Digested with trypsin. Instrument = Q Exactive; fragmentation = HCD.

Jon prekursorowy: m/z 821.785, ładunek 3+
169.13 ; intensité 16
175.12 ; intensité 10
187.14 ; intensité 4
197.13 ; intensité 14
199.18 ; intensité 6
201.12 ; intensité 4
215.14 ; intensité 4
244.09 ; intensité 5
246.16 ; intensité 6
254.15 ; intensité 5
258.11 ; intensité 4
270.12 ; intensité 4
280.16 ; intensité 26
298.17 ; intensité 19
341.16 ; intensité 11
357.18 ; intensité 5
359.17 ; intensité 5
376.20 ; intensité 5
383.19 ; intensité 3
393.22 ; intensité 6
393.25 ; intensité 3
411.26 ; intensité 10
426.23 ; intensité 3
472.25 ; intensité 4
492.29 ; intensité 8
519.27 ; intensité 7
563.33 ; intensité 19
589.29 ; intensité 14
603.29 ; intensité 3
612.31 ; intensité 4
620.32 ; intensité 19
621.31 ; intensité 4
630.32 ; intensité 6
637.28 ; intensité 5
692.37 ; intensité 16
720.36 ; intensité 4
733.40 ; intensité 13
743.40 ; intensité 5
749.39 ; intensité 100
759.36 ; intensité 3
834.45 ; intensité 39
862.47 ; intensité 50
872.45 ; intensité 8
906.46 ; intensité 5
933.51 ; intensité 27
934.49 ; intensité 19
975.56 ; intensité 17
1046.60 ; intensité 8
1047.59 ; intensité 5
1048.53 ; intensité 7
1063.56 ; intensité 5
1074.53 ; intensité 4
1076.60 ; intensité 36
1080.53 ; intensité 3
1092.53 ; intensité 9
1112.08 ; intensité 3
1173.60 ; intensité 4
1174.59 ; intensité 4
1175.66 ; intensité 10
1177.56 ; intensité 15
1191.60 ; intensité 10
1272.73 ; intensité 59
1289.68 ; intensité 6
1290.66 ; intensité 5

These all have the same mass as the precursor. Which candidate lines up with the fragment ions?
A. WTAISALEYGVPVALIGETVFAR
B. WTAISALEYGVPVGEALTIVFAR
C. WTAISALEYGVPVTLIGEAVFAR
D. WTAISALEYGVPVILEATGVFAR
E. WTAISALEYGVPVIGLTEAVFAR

Best fit: C

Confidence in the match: 0.99
Matched peaks: 749.39 y7+ | 1272.73 y12+ | 862.47 y8+ | 1076.60 y10+ | 280.16 int(PVT-H2O) | 563.33 y5+ | 298.17 int(PVT) | 975.56 y9+ | 169.13 int(VP-CO) | 692.37 y6+ | 197.13 int(VP) | 341.16 b3-H2O+ | 1175.66 y11+ | 411.26 int(PVTL) | 175.12 y1+ | 1191.60 b11+ | 1092.53 b10+ | 492.29 y4+ | 872.45 b8+ | 630.32 b6+ | 393.22 y3+ | 246.16 y2+ | 357.18 int(GEAV) | 254.15 int(GVP) | 376.20 y3-NH3+ | 743.40 b7+ | 359.17 b3+ | 612.31 b6-H2O+ | 258.11 int(GEA) | 201.12 int(IS) | 1174.59 b11-H2O+ isotope | 472.25 b4+ | 270.12 b2-H2O+ | 1173.60 b11-H2O+